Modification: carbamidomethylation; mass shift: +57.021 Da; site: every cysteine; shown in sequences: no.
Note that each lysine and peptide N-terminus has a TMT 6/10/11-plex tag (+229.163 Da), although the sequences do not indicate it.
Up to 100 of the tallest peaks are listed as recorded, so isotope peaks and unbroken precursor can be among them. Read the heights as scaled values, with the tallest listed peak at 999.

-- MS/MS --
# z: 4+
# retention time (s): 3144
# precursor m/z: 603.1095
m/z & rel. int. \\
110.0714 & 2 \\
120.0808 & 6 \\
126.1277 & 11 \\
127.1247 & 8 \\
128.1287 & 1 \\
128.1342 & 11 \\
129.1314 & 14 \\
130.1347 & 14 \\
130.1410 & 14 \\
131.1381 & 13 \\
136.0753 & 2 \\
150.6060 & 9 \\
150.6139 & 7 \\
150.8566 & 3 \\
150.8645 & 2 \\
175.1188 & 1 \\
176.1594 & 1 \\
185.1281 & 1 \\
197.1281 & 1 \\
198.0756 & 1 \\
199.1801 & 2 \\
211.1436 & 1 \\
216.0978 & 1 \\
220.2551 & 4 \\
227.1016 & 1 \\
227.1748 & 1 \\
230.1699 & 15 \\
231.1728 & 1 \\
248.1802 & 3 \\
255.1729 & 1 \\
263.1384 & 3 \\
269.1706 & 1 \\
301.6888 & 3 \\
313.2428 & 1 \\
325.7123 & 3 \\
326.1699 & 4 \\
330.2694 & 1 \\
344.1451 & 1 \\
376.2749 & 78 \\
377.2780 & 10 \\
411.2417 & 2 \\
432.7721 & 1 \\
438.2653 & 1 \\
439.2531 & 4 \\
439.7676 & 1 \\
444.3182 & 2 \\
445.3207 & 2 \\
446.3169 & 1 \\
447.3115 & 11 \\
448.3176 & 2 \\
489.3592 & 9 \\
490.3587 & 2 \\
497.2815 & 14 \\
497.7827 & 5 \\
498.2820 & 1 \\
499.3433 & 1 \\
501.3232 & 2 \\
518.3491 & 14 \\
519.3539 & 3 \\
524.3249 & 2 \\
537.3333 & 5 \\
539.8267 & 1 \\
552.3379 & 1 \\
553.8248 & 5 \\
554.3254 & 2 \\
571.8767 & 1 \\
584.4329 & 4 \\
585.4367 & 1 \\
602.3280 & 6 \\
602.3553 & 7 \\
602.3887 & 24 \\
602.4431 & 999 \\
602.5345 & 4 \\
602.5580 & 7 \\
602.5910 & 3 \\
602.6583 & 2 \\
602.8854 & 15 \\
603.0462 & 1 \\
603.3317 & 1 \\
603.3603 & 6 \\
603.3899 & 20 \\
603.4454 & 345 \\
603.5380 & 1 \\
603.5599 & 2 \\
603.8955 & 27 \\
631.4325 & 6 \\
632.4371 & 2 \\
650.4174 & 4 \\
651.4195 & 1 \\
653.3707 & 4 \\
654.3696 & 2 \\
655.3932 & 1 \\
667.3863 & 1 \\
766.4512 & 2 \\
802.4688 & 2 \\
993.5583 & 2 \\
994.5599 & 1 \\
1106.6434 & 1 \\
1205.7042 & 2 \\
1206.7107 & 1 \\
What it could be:
1. HAVIIDDLVQSGSTLIAAK (99%)
Molecular formula: C102[13C]8H187N25[15N]2O32
Calculated monoisotopic mass: 2408.4045 Da
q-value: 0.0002
Fragment matches:
immonium H: 110.0714
reporter: 126.1277
reporter: 127.1247
reporter: 128.1287
reporter: 128.1342
reporter: 129.1314
reporter: 130.1347
reporter: 130.1410
reporter: 131.1381
IA internal: 185.1281
II-CO internal: 199.1801
QS internal: 216.0978
II internal: 227.1748
whole tag: 230.1699
whole tag iso1: 231.1728
b3^2: 269.1706
b4^2: 325.7123
IDD internal: 344.1451
y1: 376.2749
y1 iso1: 377.2780
b2: 438.2653
b6^2: 439.7676
y2: 447.3115
y2 iso1: 448.3176
b7^2: 497.2815
b7^2 iso1: 497.7827
b7^2 iso2: 498.2820
y3-NH3: 501.3232
y3: 518.3491
y3 iso1: 519.3539
b3: 537.3333
b8^2: 553.8248
b8^2 iso1: 554.3254
y4: 631.4325
y4 iso1: 632.4371
b4: 650.4174
b4 iso1: 651.4195
b10^2: 667.3863
y13^2: 766.4512
b7: 993.5583
b7 iso1: 994.5599
b8: 1106.6434
b9: 1205.7042
b9 iso1: 1206.7107

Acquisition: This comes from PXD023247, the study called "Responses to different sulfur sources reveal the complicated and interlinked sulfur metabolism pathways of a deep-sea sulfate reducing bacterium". The specimen is from Oceanidesulfovibrio marinus. The digest was prepared with trypsin. Recorded with HCD fragmentation (instrument: Q Exactive Plus).